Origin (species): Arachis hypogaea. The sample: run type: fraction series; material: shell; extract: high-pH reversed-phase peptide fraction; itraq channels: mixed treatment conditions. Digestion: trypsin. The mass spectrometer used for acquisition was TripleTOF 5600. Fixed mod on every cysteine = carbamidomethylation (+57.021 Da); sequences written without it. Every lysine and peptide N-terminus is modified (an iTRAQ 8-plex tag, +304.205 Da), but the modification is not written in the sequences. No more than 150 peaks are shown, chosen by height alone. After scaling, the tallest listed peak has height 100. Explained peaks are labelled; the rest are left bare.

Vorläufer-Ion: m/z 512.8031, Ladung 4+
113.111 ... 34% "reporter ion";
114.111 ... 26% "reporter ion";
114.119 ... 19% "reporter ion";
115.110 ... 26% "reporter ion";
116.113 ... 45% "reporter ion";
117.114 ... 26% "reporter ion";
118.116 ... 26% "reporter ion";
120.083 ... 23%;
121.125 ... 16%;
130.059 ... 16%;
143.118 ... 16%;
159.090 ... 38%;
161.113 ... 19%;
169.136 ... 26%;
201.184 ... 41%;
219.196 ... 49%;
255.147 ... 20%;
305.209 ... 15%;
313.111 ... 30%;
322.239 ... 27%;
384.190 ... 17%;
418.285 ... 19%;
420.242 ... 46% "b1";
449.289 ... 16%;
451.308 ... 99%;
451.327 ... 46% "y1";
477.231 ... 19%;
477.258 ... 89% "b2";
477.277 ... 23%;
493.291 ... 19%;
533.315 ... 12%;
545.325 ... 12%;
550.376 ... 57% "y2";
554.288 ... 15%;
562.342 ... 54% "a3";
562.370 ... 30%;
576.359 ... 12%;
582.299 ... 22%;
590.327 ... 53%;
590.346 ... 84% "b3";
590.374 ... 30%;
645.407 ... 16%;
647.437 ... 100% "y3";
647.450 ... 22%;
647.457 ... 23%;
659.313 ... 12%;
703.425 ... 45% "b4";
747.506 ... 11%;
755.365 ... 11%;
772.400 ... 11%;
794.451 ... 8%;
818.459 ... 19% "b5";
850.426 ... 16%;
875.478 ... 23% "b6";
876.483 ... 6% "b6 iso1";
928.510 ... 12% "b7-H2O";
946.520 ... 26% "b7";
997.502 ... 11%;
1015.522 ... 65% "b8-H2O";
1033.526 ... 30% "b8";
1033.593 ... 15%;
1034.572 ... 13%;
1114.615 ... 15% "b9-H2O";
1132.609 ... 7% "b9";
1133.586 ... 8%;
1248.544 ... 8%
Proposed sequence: DGLLN[Deamidated]GASVLGVPVK 0.99
Theoretical neutral mass: 2047.2139 Da
Mass error: -14.9 ppm
Intensity explained: 50%
Cleavages seen: 12 of 14
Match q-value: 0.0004
From protein: 2-C-methyl-D-erythritol 4-phosphate cytidylyltransferase, chloroplastic (Ahy_B01g056256, A0A445AYE6)
Protein positions: 237-251